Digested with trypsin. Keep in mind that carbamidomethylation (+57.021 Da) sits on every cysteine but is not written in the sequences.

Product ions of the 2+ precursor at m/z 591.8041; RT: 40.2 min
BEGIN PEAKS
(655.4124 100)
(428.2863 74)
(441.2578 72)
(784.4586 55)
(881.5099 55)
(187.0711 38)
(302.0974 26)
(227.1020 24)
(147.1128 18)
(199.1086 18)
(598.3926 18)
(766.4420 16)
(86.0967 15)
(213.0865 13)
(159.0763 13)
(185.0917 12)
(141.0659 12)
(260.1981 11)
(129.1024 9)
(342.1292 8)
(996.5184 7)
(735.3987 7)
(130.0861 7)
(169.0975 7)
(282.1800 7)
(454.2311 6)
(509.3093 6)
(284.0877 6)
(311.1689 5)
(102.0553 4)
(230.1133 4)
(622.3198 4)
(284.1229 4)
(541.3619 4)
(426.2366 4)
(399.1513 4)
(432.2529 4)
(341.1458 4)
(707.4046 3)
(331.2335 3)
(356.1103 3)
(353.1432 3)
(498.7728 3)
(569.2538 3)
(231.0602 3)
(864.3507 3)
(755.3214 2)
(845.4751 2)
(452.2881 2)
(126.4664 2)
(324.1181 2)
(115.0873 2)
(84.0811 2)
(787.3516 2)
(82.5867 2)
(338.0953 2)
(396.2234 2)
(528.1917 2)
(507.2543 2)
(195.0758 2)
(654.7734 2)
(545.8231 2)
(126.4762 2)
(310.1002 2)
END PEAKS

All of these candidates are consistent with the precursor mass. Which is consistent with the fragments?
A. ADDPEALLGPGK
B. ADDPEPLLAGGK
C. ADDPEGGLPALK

Select C (ADDPEGGLPALK).

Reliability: high
Fragment matches:
| m/z | ion |
|---|---|
| 84.0811 | immonium K-NH3 |
| 86.0967 | immonium L/I |
| 102.0553 | immonium E |
| 129.1024 | y1-H2O |
| 130.0861 | y1-NH3 |
| 147.1128 | y1 |
| 159.0763 | a2 |
| 169.0975 | int PA |
| 185.0917 | int DP-CO |
| 187.0711 | b2 |
| 199.1086 | int PE-CO |
| 213.0865 | int DP |
| 227.1020 | int PE |
| 231.0602 | int DD |
| 260.1981 | y2 |
| 282.1800 | int LPA |
| 284.0877 | b3-H2O |
| 284.1229 | int PEG |
| 302.0974 | b3 |
| 324.1181 | int DPE-H2O |
| 331.2335 | y3 |
| 341.1458 | int PEGG |
| 342.1292 | int DPE |
| 399.1513 | b4 |
| 428.2863 | y4 |
| 432.2529 | y9-H2O(2+) |
| 441.2578 | y9(2+) |
| 454.2311 | int PEGGL |
| 498.7728 | y10(2+) |
| 528.1917 | b5 |
| 598.3926 | y6 |
| 655.4124 | y7 |
| 755.3214 | b8 |
| 766.4420 | y8-H2O |
| 784.4586 | y8 |
| 881.5099 | y9 |